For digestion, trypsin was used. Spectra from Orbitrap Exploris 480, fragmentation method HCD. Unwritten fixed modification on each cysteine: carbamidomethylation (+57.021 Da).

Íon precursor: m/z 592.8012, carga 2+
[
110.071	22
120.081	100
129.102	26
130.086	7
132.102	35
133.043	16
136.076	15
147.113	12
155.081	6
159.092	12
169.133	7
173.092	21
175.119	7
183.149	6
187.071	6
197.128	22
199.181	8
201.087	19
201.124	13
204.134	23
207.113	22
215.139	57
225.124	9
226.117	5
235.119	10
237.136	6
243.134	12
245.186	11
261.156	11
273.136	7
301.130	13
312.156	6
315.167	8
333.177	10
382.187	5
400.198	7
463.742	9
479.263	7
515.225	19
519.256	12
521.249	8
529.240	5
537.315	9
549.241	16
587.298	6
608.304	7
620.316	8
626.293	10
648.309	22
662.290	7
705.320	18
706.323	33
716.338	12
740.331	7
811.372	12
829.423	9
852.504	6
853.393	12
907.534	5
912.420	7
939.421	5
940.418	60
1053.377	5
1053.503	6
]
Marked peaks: 132.102 -> y1 | 245.186 -> y2 | 201.087 -> b2 | 549.241 -> b5 | 648.309 -> b6 | 811.372 -> b7 | 940.418 -> b8 | 1053.503 -> b9 | 173.092 -> a2 | 521.249 -> a5 | 620.316 -> a6 | 912.420 -> a8 | 400.198 -> int(HVY) | 529.240 -> int(HVYE) | 626.293 -> int(PHVYE) | 110.071 -> immonium H | 136.076 -> immonium Y
First choice: AENPHVYELL (confidence 0.99)
Theoretical neutral mass: 1183.5873 Da | Explained intensity: 31% | Bonds covered: 6 of 9 | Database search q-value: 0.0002 | Order not fixed by the main ion series: A1-E2, N3-H5